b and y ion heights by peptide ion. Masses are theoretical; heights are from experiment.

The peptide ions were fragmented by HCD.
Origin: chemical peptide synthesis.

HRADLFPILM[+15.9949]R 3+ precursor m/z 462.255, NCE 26
	m_z:175.119; I:2; ion:y(1)
	m_z:240.619; I:27; ion:b(4)++
	m_z:294.167; I:1; ion:b(2)
	m_z:297.161; I:25; ion:b(5)++
	m_z:322.154; I:3; ion:y(2)
	m_z:323.191; I:84; ion:y(5)++
	m_z:370.696; I:49; ion:b(6)++
	m_z:396.725; I:5; ion:y(6)++
	m_z:419.222; I:15; ion:b(7)++
	m_z:435.238; I:28; ion:y(3)
	m_z:475.764; I:2; ion:b(8)++
	m_z:480.231; I:14; ion:b(4)
	m_z:548.323; I:22; ion:y(4)
	m_z:593.315; I:73; ion:b(5)
	m_z:645.375; I:100; ion:y(5)
	m_z:740.384; I:68; ion:b(6)
	m_z:792.444; I:2; ion:y(6)
	m_z:905.528; I:1; ion:y(7)
	m_z:950.521; I:1; ion:b(8)

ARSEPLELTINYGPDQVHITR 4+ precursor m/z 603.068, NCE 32
	m_z:175.119; I:14; ion:y(1)
	m_z:263.658; I:2; ion:y(4)++
	m_z:271.140; I:7; ion:b(5)++
	m_z:276.167; I:18; ion:y(2)
	m_z:327.682; I:5; ion:b(6)++
	m_z:389.251; I:16; ion:y(3)
	m_z:392.203; I:14; ion:b(7)++
	m_z:434.735; I:5; ion:y(7)++
	m_z:444.220; I:23; ion:b(4)
	m_z:448.745; I:12; ion:b(8)++
	m_z:483.262; I:46; ion:y(8)++
	m_z:499.269; I:20; ion:b(9)++
	m_z:511.773; I:70; ion:y(9)++
	m_z:526.310; I:49; ion:y(4)
	m_z:541.273; I:15; ion:b(5)
	m_z:593.304; I:42; ion:y(10)++
	m_z:625.378; I:20; ion:y(5)
	m_z:650.326; I:35; ion:y(11)++
	m_z:654.357; I:35; ion:b(6)
	m_z:694.364; I:10; ion:b(12)++
	m_z:706.868; I:7; ion:y(12)++
	m_z:753.437; I:18; ion:y(6)
	m_z:757.392; I:5; ion:y(13)++
	m_z:783.400; I:100; ion:b(7)
	m_z:868.464; I:16; ion:y(7)
	m_z:878.455; I:5; ion:y(15)++
	m_z:896.484; I:28; ion:b(8)
	m_z:965.516; I:32; ion:y(8)
	m_z:997.531; I:27; ion:b(9)
	m_z:1022.538; I:52; ion:y(9)
	m_z:1091.561; I:3; ion:y(19)++
	m_z:1185.601; I:10; ion:y(10)
	m_z:1224.658; I:5; ion:b(11)
	m_z:1299.644; I:7; ion:y(11)

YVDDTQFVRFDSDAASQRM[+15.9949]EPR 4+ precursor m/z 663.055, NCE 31
	m_z:175.119; I:6; ion:y(1)
	m_z:263.139; I:19; ion:b(2)
	m_z:272.172; I:48; ion:y(2)
	m_z:378.166; I:2; ion:b(3)
	m_z:531.261; I:17; ion:y(9)++
	m_z:561.262; I:2; ion:y(14)+++
	m_z:594.285; I:2; ion:y(15)+++
	m_z:632.291; I:6; ion:y(11)++
	m_z:643.307; I:3; ion:y(16)+++
	m_z:685.994; I:3; ion:y(17)+++
	m_z:719.676; I:15; ion:y(18)+++
	m_z:758.019; I:13; ion:y(19)+++
	m_z:763.339; I:1; ion:y(13)++
	m_z:796.361; I:100; ion:y(20)+++
	m_z:829.384; I:20; ion:y(21)+++

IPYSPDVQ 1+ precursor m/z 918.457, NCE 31
	m_z:147.076; I:9; ion:y(1)
	m_z:211.144; I:19; ion:b(2)
	m_z:246.145; I:22; ion:y(2)
	m_z:361.172; I:4; ion:y(3)
	m_z:374.207; I:6; ion:b(3)
	m_z:458.225; I:100; ion:y(4)
	m_z:461.239; I:30; ion:b(4)
	m_z:545.257; I:28; ion:y(5)
	m_z:673.319; I:20; ion:b(6)
	m_z:772.388; I:12; ion:b(7)
	m_z:805.373; I:26; ion:y(7)

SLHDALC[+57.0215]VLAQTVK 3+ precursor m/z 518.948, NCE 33
	m_z:147.113; I:10; ion:y(1)
	m_z:201.123; I:2; ion:b(2)
	m_z:246.181; I:8; ion:y(2)
	m_z:262.627; I:1; ion:b(5)++
	m_z:319.169; I:5; ion:b(6)++
	m_z:330.208; I:8; ion:y(6)++
	m_z:338.182; I:8; ion:b(3)
	m_z:347.229; I:18; ion:y(3)
	m_z:399.184; I:11; ion:b(7)++
	m_z:448.718; I:3; ion:b(8)++
	m_z:453.209; I:12; ion:b(4)
	m_z:459.758; I:2; ion:y(8)++
	m_z:475.287; I:18; ion:y(4)
	m_z:524.246; I:45; ion:b(5)
	m_z:546.325; I:97; ion:y(5)
	m_z:609.332; I:8; ion:y(11)++
	m_z:637.330; I:52; ion:b(6)
	m_z:659.409; I:100; ion:y(6)
	m_z:758.477; I:34; ion:y(7)
	m_z:797.361; I:41; ion:b(7)
	m_z:896.429; I:18; ion:b(8)
	m_z:918.508; I:6; ion:y(8)

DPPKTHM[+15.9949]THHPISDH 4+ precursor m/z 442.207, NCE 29
	m_z:156.077; I:30; ion:y(1)
	m_z:213.087; I:12; ion:b(2)
	m_z:271.104; I:6; ion:y(2)
	m_z:275.130; I:1; ion:b(7)+++
	m_z:284.640; I:81; ion:y(5)++
	m_z:353.169; I:17; ion:y(6)++
	m_z:358.136; I:23; ion:y(3)
	m_z:409.849; I:2; ion:y(10)+++
	m_z:421.699; I:6; ion:y(7)++
	m_z:443.532; I:4; ion:y(11)+++
	m_z:471.220; I:13; ion:y(4)
	m_z:472.223; I:6; ion:y(8)++
	m_z:486.230; I:10; ion:y(12)+++
	m_z:499.242; I:4; ion:b(13)+++
	m_z:518.581; I:100; ion:y(13)+++
	m_z:531.245; I:2; ion:b(9)++
	m_z:545.740; I:5; ion:y(9)++
	m_z:550.932; I:7; ion:y(14)+++
	m_z:568.273; I:36; ion:y(5)
	m_z:614.270; I:4; ion:y(10)++
	m_z:664.794; I:10; ion:y(11)++
	m_z:705.331; I:2; ion:y(6)
	m_z:728.841; I:2; ion:y(12)++

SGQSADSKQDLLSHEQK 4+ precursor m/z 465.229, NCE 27
	m_z:145.061; I:52; ion:b(2)
	m_z:147.113; I:8; ion:y(1)
	m_z:271.140; I:6; ion:y(4)++
	m_z:273.119; I:16; ion:b(3)
	m_z:275.171; I:12; ion:y(2)
	m_z:314.656; I:12; ion:y(5)++
	m_z:360.151; I:5; ion:b(4)
	m_z:371.198; I:9; ion:y(6)++
	m_z:404.214; I:8; ion:y(3)
	m_z:427.740; I:14; ion:y(7)++
	m_z:431.188; I:1; ion:b(5)
	m_z:438.233; I:68; ion:y(11)+++
	m_z:476.576; I:16; ion:y(12)+++
	m_z:485.254; I:8; ion:y(8)++
	m_z:500.255; I:21; ion:y(13)+++
	m_z:502.718; I:5; ion:b(10)++
	m_z:529.265; I:100; ion:y(14)+++
	m_z:541.273; I:23; ion:y(4)
	m_z:546.215; I:4; ion:b(6)
	m_z:549.283; I:14; ion:y(9)++
	m_z:571.952; I:12; ion:y(15)+++
	m_z:590.959; I:23; ion:y(16)+++
	m_z:613.330; I:6; ion:y(10)++
	m_z:628.305; I:48; ion:y(5)
	m_z:656.846; I:25; ion:y(11)++
	m_z:714.360; I:27; ion:y(12)++
	m_z:741.389; I:22; ion:y(6)
	m_z:749.878; I:16; ion:y(13)++
	m_z:793.394; I:38; ion:y(14)++
	m_z:854.473; I:4; ion:y(7)
	m_z:969.500; I:4; ion:y(8)
	m_z:1004.428; I:3; ion:b(10)
	m_z:1097.559; I:3; ion:y(9)

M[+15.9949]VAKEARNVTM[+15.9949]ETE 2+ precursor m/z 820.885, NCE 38
	m_z:148.060; I:43; ion:y(1)
	m_z:247.111; I:100; ion:b(2)
	m_z:249.108; I:53; ion:y(2)
	m_z:318.148; I:80; ion:b(3)
	m_z:446.243; I:3; ion:b(4)
	m_z:458.737; I:7; ion:b(8)++
	m_z:508.271; I:10; ion:b(9)++
	m_z:525.186; I:6; ion:y(4)
	m_z:558.795; I:19; ion:b(10)++
	m_z:575.286; I:7; ion:b(5)
	m_z:626.234; I:3; ion:y(5)
	m_z:632.313; I:8; ion:b(11)++
	m_z:662.314; I:4; ion:y(11)++
	m_z:696.834; I:9; ion:b(12)++
	m_z:697.833; I:5; ion:y(12)++
	m_z:747.367; I:3; ion:y(13)++
	m_z:916.467; I:6; ion:b(8)
	m_z:995.446; I:4; ion:y(8)
	m_z:1015.535; I:6; ion:b(9)
	m_z:1066.483; I:17; ion:y(9)
	m_z:1116.583; I:6; ion:b(10)
	m_z:1195.526; I:20; ion:y(10)
	m_z:1323.621; I:13; ion:y(11)
	m_z:1394.658; I:15; ion:y(12)

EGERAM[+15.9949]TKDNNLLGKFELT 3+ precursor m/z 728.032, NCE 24
	m_z:120.066; I:100; ion:y(1)
	m_z:233.150; I:50; ion:y(2)
	m_z:694.377; I:100; ion:y(6)
	m_z:744.859; I:100; ion:b(13)++
	m_z:807.461; I:100; ion:y(7)
	m_z:837.417; I:50; ion:b(15)++
	m_z:975.473; I:100; ion:b(17)++

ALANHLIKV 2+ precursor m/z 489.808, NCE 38
	m_z:118.086; I:25; ion:y(1)
	m_z:185.128; I:100; ion:b(2)
	m_z:246.181; I:84; ion:y(2)
	m_z:256.166; I:11; ion:b(3)
	m_z:305.208; I:5; ion:y(5)++
	m_z:359.265; I:13; ion:y(3)
	m_z:362.229; I:5; ion:y(6)++
	m_z:370.208; I:5; ion:b(4)
	m_z:397.748; I:7; ion:y(7)++
	m_z:454.290; I:4; ion:y(8)++
	m_z:472.349; I:11; ion:y(4)
	m_z:507.267; I:75; ion:b(5)
	m_z:609.408; I:18; ion:y(5)
	m_z:620.352; I:82; ion:b(6)
	m_z:723.451; I:11; ion:y(6)
	m_z:733.436; I:18; ion:b(7)
	m_z:794.488; I:31; ion:y(7)
	m_z:907.572; I:4; ion:y(8)

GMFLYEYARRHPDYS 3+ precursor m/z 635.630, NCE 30
	m_z:106.050; I:2; ion:y(1)
	m_z:189.069; I:18; ion:b(2)
	m_z:269.113; I:2; ion:y(2)
	m_z:336.138; I:20; ion:b(3)
	m_z:449.222; I:2; ion:b(4)
	m_z:481.193; I:3; ion:y(4)
	m_z:582.781; I:9; ion:y(9)++
	m_z:618.252; I:2; ion:y(5)
	m_z:647.302; I:15; ion:y(10)++
	m_z:712.848; I:2; ion:b(11)++
	m_z:728.834; I:93; ion:y(11)++
	m_z:785.376; I:73; ion:y(12)++
	m_z:818.888; I:3; ion:b(13)++
	m_z:858.910; I:100; ion:y(13)++

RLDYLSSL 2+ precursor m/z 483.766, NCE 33
	m_z:132.102; I:45; ion:y(1)
	m_z:219.134; I:53; ion:y(2)
	m_z:270.192; I:2; ion:b(2)
	m_z:306.166; I:5; ion:y(3)
	m_z:374.703; I:1; ion:b(6)++
	m_z:385.219; I:55; ion:b(3)
	m_z:548.283; I:100; ion:b(4)
	m_z:661.367; I:63; ion:b(5)
	m_z:748.399; I:44; ion:b(6)
	m_z:835.431; I:27; ion:b(7)